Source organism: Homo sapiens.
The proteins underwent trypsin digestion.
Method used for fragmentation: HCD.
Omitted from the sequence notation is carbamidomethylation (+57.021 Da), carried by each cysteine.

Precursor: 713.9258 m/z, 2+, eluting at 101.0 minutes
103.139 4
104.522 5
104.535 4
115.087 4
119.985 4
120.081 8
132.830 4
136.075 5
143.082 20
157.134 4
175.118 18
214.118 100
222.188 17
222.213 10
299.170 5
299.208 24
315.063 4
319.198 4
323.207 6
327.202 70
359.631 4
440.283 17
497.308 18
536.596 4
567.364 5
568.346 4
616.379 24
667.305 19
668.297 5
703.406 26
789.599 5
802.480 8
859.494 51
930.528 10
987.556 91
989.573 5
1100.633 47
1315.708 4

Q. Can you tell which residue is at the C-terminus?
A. It is arginine (R).

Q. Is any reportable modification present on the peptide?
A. Yes. On the peptide: carbamylation on the N-terminus.

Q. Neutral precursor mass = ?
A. By the relation M = (m/z − 1.00728) × 2, M is 1425.837 Da.

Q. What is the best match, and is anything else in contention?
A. (carb)-VAIIGAGVSGLASIR
Probability: 99%
Alternative assignments: nothing close

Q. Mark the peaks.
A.
214.12,b2
987.56,y11
327.20,b3
859.49,y9
1100.63,y12
703.41,y7
616.38,y6
299.21,a3
143.08,b1
497.31,b5
175.12,y1
440.28,b4
930.53,y10
802.48,y8
299.17,internal IGAG
115.09,a1
568.35,b6

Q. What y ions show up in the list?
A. y1, y6, y7, y8, y9, y10, y11 and y12.

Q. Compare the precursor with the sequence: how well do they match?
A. Calc. m/z 713.9225, error +4.7 ppm.